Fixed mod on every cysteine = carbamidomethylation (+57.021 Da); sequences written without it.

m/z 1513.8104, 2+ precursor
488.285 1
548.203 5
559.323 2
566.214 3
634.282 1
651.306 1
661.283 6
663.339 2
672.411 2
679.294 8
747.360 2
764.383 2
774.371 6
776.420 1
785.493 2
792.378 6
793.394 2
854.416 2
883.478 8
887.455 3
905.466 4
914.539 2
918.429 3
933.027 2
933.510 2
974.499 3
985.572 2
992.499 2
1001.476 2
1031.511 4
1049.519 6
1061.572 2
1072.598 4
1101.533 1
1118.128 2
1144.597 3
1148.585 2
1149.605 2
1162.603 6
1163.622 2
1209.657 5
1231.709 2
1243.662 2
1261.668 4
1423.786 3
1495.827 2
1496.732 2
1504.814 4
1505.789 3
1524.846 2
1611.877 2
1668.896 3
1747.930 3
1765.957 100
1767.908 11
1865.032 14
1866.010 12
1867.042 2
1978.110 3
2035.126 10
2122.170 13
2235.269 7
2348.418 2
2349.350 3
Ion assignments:
- y4, 488.285
- b5-H2O, 548.203
- y5, 559.323
- b5, 566.214
- a6, 651.306
- b6-H2O, 661.283
- y6, 672.411
- b6, 679.294
- a7, 764.383
- b7-H2O, 774.371
- y7, 785.493
- b7, 792.378
- y17^2+, 883.478
- b8-H2O, 887.455
- b8, 905.466
- y8, 914.539
- y18^2+, 933.027
- b9-H2O, 974.499
- y9, 985.572
- b9, 992.499
- b10-H2O, 1031.511
- b10, 1049.519
- y21^2+, 1061.572
- y10, 1072.598
- y22^2+, 1118.128
- b11-H2O, 1144.597
- b11, 1162.603
- y11, 1209.657
- b12-H2O, 1243.662
- b12, 1261.668
- y13, 1423.786
- p-H2O^2+, 1504.814
- y14, 1524.846
- y15, 1611.877
- y16, 1668.896
- y17-H2O, 1747.930
- y17, 1765.957
- y18, 1865.032
- y19, 1978.110
- y20, 2035.126
- y21, 2122.170
- y22, 2235.269
Assignment: ESSFDIILSGLVPGSTTLHSAEILAEIAR (99%)
Molecular formula: C134H220N34O45
Monoisotopic mass: 3025.5972 Da
Mass error: +3.0 ppm
Cleavages seen: 20 of 28
From protein: Anamorsin (CIAPIN1, Q6FI81)
Position in protein: 57-85
Organism: Homo sapiens
Observed mass: 3025.606 Da

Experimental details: The biological source of the sample is Homo sapiens. Cleaved with trypsin. The peptide ions were fragmented by HCD; the mass spectrometer was Orbitrap Fusion.